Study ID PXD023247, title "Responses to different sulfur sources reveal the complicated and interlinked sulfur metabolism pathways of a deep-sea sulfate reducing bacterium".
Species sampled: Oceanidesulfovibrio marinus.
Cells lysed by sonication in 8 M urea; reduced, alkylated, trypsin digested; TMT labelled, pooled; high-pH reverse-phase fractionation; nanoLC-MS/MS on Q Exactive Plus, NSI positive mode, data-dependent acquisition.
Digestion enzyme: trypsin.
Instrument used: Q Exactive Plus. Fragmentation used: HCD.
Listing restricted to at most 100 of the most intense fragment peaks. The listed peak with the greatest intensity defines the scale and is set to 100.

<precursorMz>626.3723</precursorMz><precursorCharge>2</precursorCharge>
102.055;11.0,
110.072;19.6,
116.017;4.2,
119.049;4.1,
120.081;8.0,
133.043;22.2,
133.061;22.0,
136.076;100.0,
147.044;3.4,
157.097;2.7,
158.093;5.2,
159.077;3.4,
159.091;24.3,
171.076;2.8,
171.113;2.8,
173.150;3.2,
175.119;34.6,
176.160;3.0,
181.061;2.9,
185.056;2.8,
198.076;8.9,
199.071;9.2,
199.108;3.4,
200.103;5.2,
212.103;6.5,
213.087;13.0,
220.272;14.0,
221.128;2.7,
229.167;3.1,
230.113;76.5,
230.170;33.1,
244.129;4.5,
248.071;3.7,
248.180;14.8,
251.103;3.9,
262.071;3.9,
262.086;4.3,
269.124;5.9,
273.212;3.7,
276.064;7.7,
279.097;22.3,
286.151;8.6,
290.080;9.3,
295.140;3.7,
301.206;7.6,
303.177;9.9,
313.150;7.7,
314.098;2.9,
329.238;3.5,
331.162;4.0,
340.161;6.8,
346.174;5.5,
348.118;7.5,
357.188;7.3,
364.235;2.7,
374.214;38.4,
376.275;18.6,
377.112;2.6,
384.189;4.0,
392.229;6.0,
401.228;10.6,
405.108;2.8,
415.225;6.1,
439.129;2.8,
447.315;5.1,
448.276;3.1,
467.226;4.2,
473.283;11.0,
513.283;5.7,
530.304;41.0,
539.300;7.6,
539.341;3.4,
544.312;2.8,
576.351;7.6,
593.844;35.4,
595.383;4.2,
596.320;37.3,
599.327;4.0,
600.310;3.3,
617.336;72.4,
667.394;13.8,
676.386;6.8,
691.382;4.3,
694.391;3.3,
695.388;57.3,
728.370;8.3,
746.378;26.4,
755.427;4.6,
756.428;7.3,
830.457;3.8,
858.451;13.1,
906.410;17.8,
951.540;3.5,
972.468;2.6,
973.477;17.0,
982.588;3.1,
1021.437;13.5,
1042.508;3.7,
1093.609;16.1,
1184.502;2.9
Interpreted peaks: 102.055 immonium E; 120.081 immonium F; 230.170 tag ion; 273.212 a(1); 301.206 b(1); 376.275 y(1); 447.315 y(2); 448.276 b(2); 576.351 y(3); 676.386 b(4); 691.382 y(4); 858.451 b(6)-18; 951.540 y(6)
Proposed sequence: (tmt)-AFLDEAK(tmt)
Conf.: probable, 90%
Runners-up: -
Elemental formula: C52[13C]8H96N10[15N]2O16 | Mass error: +1.9 ppm | Share of listed intensity explained: 11% | Cleavages seen: 6 of 6 | Precursor neutral mass: 1250.730 Da | Order not shown by the fragments: none
Probably co-isolated: (tmt)-YFGVYDC(cam)ESGVAQR (3+, m/z 627.30): 175.119 y(1); 303.177 y(2); 374.214 y(3); 473.283 y(4); 530.304 y(5); 617.336 y(6); 746.378 y(7); 906.410 y(8); 1021.437 y(9); 1184.502 y(10)